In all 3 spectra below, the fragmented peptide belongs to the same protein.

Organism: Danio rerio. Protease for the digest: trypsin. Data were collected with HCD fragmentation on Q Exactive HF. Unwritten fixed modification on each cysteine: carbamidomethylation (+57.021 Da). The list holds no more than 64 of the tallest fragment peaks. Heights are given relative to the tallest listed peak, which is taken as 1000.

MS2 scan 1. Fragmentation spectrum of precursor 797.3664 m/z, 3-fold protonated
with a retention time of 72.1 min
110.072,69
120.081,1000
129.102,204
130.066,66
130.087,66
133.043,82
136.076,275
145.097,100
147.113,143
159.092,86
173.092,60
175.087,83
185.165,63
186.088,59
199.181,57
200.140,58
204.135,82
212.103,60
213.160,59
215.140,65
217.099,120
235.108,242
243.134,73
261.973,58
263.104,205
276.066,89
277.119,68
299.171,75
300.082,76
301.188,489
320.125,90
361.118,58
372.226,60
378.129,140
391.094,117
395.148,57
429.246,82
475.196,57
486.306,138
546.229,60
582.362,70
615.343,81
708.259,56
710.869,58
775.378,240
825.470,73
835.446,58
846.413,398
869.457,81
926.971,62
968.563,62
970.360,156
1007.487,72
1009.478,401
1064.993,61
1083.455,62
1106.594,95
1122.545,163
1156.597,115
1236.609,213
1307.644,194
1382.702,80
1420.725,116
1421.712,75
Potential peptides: {"FDDCDFGLLANLYACEGKPGK": "firm"}
Peaks accounted for:
110.072,69 n/a
120.081,1000 imm. F
129.102,204 y1-H2O+
130.066,66 n/a
130.087,66 y1-NH3+
133.043,82 imm. C(cam)
136.076,275 imm. Y
145.097,100 n/a
147.113,143 y1+
159.092,86 n/a
173.092,60 n/a
175.087,83 n/a
185.165,63 n/a
186.088,59 int AN
199.181,57 n/a
200.140,58 n/a
204.135,82 y2+
212.103,60 n/a
213.160,59 n/a
215.140,65 n/a
217.099,120 n/a
235.108,242 a2+
243.134,73 n/a
261.973,58 n/a
263.104,205 b2+
276.066,89 int DC
277.119,68 n/a
299.171,75 y6-H2O++
300.082,76 n/a
301.188,489 y3+
320.125,90 int DFG
361.118,58 int ACE
372.226,60 n/a
378.129,140 b3+
391.094,117 int DDC
395.148,57 n/a
429.246,82 n/a
475.196,57 int CEGK
486.306,138 y5+
546.229,60 n/a
582.362,70 n/a
615.343,81 y6+
708.259,56 n/a
710.869,58 y13++
775.378,240 y7+
825.470,73 n/a
835.446,58 n/a
846.413,398 y8+
869.457,81 y16++
926.971,62 y17++
968.563,62 n/a
970.360,156 b8+
1007.487,72 n/a
1009.478,401 y9+
1064.993,61 n/a
1083.455,62 b9+
1106.594,95 n/a
1122.545,163 y10+
1156.597,115 n/a
1236.609,213 y11+
1307.644,194 y12+
1382.702,80 n/a
1420.725,116 y13+
1421.712,75 n/a

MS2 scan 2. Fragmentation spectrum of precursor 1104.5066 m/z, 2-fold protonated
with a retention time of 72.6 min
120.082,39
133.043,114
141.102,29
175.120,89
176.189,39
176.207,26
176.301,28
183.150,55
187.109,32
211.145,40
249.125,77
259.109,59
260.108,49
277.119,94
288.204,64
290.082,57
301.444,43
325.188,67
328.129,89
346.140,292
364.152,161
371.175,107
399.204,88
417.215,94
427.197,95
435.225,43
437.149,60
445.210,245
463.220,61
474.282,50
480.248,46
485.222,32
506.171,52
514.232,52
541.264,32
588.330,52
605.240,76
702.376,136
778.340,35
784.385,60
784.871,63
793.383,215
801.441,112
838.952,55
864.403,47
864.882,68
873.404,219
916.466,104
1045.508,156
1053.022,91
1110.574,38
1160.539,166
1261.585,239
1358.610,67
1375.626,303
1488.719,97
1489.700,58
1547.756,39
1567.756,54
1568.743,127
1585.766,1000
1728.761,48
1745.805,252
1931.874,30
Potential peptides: {"EFSVCPLNTDEDVNNWLR": "firm"}
Peaks accounted for:
120.082,39 imm. F
133.043,114 imm. C(cam)
141.102,29 n/a
175.120,89 y1+
176.189,39 n/a
176.207,26 n/a
176.301,28 n/a
183.150,55 int PL-CO
187.109,32 int SV
211.145,40 int PL
249.125,77 a2+
259.109,59 b2-H2O+
260.108,49 int VC
277.119,94 b2+
288.204,64 y2+
290.082,57 n/a
301.444,43 n/a
325.188,67 int PLN
328.129,89 n/a
346.140,292 b3-H2O+
364.152,161 b3+
371.175,107 int CPL
399.204,88 n/a
417.215,94 n/a
427.197,95 n/a
435.225,43 a4+
437.149,60 n/a
445.210,245 b4-H2O+
463.220,61 b4+
474.282,50 y3+
480.248,46 n/a
485.222,32 int CPLN
506.171,52 n/a
514.232,52 n/a
541.264,32 int PLNTD
588.330,52 y4+
605.240,76 b5-H2O+
702.376,136 y5+
778.340,35 n/a
784.385,60 y13-H2O++
784.871,63 y13-NH3++
793.383,215 y13++
801.441,112 y6+
838.952,55 n/a
864.403,47 y14-H2O++
864.882,68 y14-NH3++
873.404,219 y14++
916.466,104 y7+
1045.508,156 y8+
1053.022,91 n/a
1110.574,38 n/a
1160.539,166 y9+
1261.585,239 y10+
1358.610,67 y11-NH3+
1375.626,303 y11+
1488.719,97 y12+
1489.700,58 n/a
1547.756,39 n/a
1567.756,54 y13-H2O+
1568.743,127 y13-NH3+
1585.766,1000 y13+
1728.761,48 y14-NH3+
1745.805,252 y14+
1931.874,30 n/a

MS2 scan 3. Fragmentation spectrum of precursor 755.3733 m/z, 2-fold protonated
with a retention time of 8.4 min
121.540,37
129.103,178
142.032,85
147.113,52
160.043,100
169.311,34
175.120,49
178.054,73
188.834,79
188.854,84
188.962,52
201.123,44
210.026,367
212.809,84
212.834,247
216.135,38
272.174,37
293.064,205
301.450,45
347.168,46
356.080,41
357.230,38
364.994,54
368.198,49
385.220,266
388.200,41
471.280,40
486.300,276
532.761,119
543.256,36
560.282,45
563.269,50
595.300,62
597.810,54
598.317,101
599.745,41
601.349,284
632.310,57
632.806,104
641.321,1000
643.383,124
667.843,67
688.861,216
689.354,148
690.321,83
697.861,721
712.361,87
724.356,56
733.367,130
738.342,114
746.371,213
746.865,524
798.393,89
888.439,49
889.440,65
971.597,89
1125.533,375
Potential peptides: {"IDRPTETHNVGRD": "firm"}
Peaks accounted for:
121.540,37 n/a
129.103,178 n/a
142.032,85 n/a
147.113,52 n/a
160.043,100 n/a
169.311,34 n/a
175.120,49 n/a
178.054,73 n/a
188.834,79 n/a
188.854,84 n/a
188.962,52 n/a
201.123,44 a2+
210.026,367 n/a
212.809,84 n/a
212.834,247 n/a
216.135,38 n/a
272.174,37 n/a
293.064,205 n/a
301.450,45 n/a
347.168,46 y3+
356.080,41 n/a
357.230,38 a3+
364.994,54 n/a
368.198,49 b3-NH3+
385.220,266 b3+
388.200,41 n/a
471.280,40 n/a
486.300,276 n/a
532.761,119 b9++
543.256,36 y5-NH3+
560.282,45 y5+
563.269,50 y10++
595.300,62 n/a
597.810,54 n/a
598.317,101 n/a
599.745,41 n/a
601.349,284 n/a
632.310,57 y11-H2O++
632.806,104 y11-NH3++
641.321,1000 y11++
643.383,124 n/a
667.843,67 n/a
688.861,216 b12++
689.354,148 n/a
690.321,83 y12-NH3++
697.861,721 n/a
712.361,87 b6+
724.356,56 n/a
733.367,130 n/a
738.342,114 n/a
746.371,213 precursor-H2O++
746.865,524 precursor-NH3++
798.393,89 y7+
888.439,49 n/a
889.440,65 n/a
971.597,89 n/a
1125.533,375 y10+

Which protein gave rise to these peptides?
Ester hydrolase C11orf54 homolog (zgc:85789, Q6NWE0).

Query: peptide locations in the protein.
FDDCDFGLLANLYACEGKPGK (153-173), EFSVCPLNTDEDVNNWLR (226-243), IDRPTETHNVGRD (307-319).

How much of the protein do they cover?
The peptides include 52 of the 319 residues of the protein (16%).